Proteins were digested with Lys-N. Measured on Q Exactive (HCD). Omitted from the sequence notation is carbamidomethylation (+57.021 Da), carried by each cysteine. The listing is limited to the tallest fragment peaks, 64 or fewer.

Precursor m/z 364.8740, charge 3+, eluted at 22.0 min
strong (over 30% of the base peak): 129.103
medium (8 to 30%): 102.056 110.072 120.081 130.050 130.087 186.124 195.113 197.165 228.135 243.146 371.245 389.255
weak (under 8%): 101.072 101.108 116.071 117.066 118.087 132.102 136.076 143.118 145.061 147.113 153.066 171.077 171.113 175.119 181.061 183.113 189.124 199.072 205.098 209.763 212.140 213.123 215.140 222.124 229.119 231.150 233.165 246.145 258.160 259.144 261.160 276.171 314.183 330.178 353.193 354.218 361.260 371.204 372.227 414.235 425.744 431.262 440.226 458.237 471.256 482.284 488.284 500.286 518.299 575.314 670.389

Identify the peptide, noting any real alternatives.
KFLESGGKQV - 0.99

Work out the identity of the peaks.
imm. Q (101.072), a1 (101.108), imm. E (102.056), y1 (118.087), imm. F (120.081), b3-H2O^2 (186.124), y2-H2O (228.135), y2-NH3 (229.119), int(GGK) (243.146), y2 (246.145), b2-H2O (258.160), b2-NH3 (259.144), b2 (276.171), int(GKQ) (314.183), int(SGGK) (330.178), a3 (361.260), int(GGKQ) (371.204), b3-H2O (371.245), b3-NH3 (372.227), b3 (389.255), y4-NH3 (414.235), y4 (431.262), y5-NH3 (471.256), y5 (488.284), b4-H2O (500.286), b4 (518.299), y6 (575.314)

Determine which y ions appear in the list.
y1, y2, y4, y5 and y6.

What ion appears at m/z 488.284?
The ion y5 accounts for m/z 488.284: the last 5 residues (GGKQV), charge 1+.